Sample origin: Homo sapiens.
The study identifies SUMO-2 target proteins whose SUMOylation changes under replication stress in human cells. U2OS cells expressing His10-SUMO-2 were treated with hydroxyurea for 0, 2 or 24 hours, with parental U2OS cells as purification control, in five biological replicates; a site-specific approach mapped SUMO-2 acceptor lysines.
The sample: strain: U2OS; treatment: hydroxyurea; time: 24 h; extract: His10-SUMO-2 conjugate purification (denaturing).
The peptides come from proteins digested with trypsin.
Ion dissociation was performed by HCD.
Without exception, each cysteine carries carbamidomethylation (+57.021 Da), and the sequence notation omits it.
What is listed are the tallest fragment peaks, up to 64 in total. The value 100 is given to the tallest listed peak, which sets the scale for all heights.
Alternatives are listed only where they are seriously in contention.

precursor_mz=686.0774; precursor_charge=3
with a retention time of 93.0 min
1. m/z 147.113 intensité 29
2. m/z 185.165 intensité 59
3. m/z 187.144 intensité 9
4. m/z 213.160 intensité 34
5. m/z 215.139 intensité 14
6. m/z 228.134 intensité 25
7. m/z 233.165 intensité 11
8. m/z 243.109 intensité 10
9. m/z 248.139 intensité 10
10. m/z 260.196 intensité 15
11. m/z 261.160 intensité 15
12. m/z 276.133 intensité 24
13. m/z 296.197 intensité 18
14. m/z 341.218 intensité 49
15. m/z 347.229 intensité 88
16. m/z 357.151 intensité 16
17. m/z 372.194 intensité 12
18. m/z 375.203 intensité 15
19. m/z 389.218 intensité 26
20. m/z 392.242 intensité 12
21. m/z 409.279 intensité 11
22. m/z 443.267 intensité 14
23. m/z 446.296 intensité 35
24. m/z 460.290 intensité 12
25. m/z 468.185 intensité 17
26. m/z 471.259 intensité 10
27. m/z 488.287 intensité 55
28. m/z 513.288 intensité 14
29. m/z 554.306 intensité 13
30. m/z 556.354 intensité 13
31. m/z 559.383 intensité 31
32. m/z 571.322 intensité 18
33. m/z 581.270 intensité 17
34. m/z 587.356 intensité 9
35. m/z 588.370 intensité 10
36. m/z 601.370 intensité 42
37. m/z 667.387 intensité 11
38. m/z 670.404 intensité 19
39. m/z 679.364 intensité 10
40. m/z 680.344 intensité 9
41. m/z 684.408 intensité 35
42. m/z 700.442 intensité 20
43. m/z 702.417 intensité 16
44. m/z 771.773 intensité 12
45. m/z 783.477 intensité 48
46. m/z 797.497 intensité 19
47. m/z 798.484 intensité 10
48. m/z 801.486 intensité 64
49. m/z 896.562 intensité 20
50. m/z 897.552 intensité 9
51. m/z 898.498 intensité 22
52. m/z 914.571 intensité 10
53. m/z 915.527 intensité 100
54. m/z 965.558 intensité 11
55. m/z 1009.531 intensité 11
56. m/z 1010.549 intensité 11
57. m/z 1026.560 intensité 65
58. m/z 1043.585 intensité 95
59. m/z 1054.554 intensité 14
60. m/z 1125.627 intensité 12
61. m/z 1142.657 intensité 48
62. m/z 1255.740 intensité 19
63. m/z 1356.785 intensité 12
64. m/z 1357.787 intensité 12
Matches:
* IVQFIVTLVQNNQLVSLK [99%]
Modified residues: none | Bond coverage: 15 of 17 | Source protein: Heat shock factor protein 2 (HSF2, Q03933) | Location: 178-195 | Precursor neutral mass: 2055.210 Da | Residues whose order the peaks leave open: I1-V2, N12-Q13
Labelled peaks: y1 (147.113) | y2 (260.196) | y3 (347.229) | y4 (446.296) | y5 (559.383) | y8 (915.527) | y9 (1043.585) | y10 (1142.657) | y12 (1356.785) | b2 (213.160) | b3 (341.218) | b4 (488.287) | b5 (601.370) | b6 (700.442) | b7 (801.486) | b8 (914.571) | b11 (1255.740) | y4-NH3^2 (215.139) | y7-H2O^2 (392.242) | y8-NH3 (898.498) | y9-NH3 (1026.560) | y9-H2O^2 (513.288) | y10-NH3 (1125.627) | b4-NH3 (471.259) | b7-H2O (783.477) | b8-H2O (896.562) | b8-NH3 (897.552) | a2 (185.165) | a4 (460.290) | int(VQ) (228.134) | int(FI-CO) (233.165) | int(QN) (243.109) | int(QF-CO) (248.139) | int(FI) (261.160) | int(QF) (276.133) | int(QNN) (357.151) | int(VQF) (375.203) | int(QFI) (389.218) | y12 13C (1357.787)